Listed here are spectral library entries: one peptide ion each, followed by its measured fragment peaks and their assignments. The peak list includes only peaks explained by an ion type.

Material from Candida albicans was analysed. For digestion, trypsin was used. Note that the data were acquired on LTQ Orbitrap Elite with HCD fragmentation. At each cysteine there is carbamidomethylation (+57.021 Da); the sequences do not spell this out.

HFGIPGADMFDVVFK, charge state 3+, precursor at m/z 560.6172
104.054 51 immonium M
110.072 56 immonium H
120.082 76 immonium F
129.103 23 y1-H2O
130.087 17 y1-NH3
147.114 34 y1
155.082 14 internal PG
187.109 10 internal DV-CO
215.104 14 internal DV
219.081 22 internal DM-CO
226.120 9 internal PGA
247.076 12 internal DM
257.141 24 a2
263.104 21 internal FD
276.172 8 y2-H2O
285.136 62 b2
294.183 60 y2
314.173 12 internal DVV
324.147 33 b3-H2O
341.147 44 internal PGAD
342.157 50 b3
362.173 28 internal FDV
393.252 22 y3
394.146 15 internal DMF
427.248 45 a4
455.243 100 b4
461.240 8 internal FDVV
492.322 16 y4
509.174 10 internal DMFD
607.349 26 y5
609.319 32 b6
680.359 7 b7
754.417 38 y6
795.383 32 b8
885.461 8 y7
1000.484 7 y8
Conf.: almost certain, 99%

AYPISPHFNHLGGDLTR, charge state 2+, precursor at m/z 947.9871
110.072 18 immonium H
120.082 14 immonium F
136.076 33 immonium Y
175.120 31 y1
183.150 40 internal PI-CO
201.124 9 internal IS
207.113 26 a2
211.145 27 internal PI
235.109 14 b2
235.119 16 internal PH
280.168 14 internal PIS-H2O
298.178 47 internal PIS
332.163 26 b3
389.253 39 y3
532.292 9 internal PISPH
618.325 29 y6
633.823 30 y11²⁺
673.840 9 y12-NH3²⁺
682.350 67 y12²⁺
725.866 38 y13²⁺
731.411 18 y7
821.925 9 y15-H2O²⁺
822.429 14 y15-NH3²⁺
830.935 75 y15²⁺
831.438 100 y15²⁺ iso1
868.467 20 y8
912.467 10 y16²⁺
982.515 29 y9
1129.581 33 y10
1266.638 12 y11
1363.695 61 y12
1450.730 33 y13
1563.813 11 y14
1660.857 10 y15
Conf.: almost certain, 99%